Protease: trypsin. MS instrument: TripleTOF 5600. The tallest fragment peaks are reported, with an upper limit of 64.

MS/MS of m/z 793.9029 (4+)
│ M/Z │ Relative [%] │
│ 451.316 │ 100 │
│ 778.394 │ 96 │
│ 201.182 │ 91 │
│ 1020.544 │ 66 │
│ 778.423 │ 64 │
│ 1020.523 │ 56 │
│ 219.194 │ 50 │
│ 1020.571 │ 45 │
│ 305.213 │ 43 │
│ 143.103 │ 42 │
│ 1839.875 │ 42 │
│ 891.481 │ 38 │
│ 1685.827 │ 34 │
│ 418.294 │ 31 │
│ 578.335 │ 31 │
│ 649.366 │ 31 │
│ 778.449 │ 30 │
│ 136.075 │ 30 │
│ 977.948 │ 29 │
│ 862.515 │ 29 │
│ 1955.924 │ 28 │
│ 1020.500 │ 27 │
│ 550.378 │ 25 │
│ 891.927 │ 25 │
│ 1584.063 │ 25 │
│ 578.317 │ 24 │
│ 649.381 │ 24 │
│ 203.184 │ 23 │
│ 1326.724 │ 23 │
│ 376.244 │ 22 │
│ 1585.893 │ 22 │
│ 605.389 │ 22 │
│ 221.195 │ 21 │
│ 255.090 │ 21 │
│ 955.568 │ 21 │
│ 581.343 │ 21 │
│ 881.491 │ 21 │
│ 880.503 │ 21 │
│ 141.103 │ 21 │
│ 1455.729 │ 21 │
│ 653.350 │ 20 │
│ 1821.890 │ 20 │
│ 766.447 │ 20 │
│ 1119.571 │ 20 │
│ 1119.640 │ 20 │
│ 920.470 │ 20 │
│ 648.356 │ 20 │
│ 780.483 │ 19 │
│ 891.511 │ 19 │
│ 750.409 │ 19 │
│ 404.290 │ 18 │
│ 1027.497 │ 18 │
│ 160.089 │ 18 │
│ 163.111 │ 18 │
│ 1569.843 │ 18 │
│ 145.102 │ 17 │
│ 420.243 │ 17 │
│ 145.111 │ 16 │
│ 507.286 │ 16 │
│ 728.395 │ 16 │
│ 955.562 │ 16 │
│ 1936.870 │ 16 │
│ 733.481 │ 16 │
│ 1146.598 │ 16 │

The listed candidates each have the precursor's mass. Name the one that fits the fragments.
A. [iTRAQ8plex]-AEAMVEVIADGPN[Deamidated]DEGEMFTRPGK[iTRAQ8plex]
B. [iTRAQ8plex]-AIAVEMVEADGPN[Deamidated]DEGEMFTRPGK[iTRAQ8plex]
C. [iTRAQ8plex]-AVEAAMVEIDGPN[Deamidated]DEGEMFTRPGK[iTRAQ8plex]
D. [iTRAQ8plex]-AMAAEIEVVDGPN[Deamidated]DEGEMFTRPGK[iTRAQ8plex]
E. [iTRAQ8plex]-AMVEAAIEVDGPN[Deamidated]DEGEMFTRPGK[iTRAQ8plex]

(D)
Matched fragment ions of the b and y series: 11 for A, 10 for B, 10 for C, 17 for D and 12 for E.

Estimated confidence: fairly high, 85%
Assignments:
305.213  cleaved tag
376.244  b1
451.316  y1
507.286  b2
578.335  b3
605.389  y3
649.366  b4
728.395  y10²⁺
750.409  a5
778.394  b5
891.481  b6
891.927  y13²⁺
977.948  y15²⁺
1020.544  b7
1027.497  y16²⁺
1326.724  y9
1455.729  y10
1685.827  y12
1821.890  y14-H2O
1839.875  y14
1936.870  y15-H2O